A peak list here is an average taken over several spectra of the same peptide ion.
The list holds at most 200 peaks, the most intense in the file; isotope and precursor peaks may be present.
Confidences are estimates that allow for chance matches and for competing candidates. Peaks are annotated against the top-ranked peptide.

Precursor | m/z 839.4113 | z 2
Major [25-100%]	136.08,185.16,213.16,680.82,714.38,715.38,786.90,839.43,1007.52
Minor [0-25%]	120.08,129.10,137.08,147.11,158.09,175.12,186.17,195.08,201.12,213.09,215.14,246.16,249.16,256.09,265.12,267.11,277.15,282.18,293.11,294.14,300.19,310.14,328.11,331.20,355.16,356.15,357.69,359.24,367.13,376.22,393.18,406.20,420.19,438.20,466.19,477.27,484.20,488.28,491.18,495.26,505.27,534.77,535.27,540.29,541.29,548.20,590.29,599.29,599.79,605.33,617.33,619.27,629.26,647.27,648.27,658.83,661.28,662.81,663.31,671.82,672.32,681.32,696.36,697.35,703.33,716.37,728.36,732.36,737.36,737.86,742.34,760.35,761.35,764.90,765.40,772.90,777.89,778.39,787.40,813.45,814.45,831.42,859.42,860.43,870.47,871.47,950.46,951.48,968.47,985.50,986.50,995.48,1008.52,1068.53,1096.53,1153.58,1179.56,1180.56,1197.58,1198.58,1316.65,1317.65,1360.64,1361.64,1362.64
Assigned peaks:
175.12,y1
246.16,y2
359.24,y3
488.28,y4
617.33,y5
714.38,y6
813.45,y7
870.47,y8
985.50,y9
213.16,b2
376.22,b3
505.27,b4
158.09,y1-17
696.36,y6-18
697.35,y6-17
968.47,y9-17
185.16,a2
477.27,a4
249.16,int(LY-28)
265.12,int(YE-28)
277.15,int(LY)
293.11,int(YE)
356.15,int(PEE)
406.20,int(LYE)
136.08,immonium Y
137.08,immonium Y+i
186.17,a2+i
715.38,y6+i
814.45,y7+i
871.47,y8+i
986.50,y9+i
Peptide: VLYEM[Carbamidomethyl]DGVPEELAR
Chance of being right: 99%
Mods: carbamidomethylation on M5
Chemical formula: C73H116N18O25S
Share of listed intensity explained: 42%
Backbone bonds with an ion: 12 of 13

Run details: Sample source (organism): Escherichia coli. Method used for fragmentation: HCD.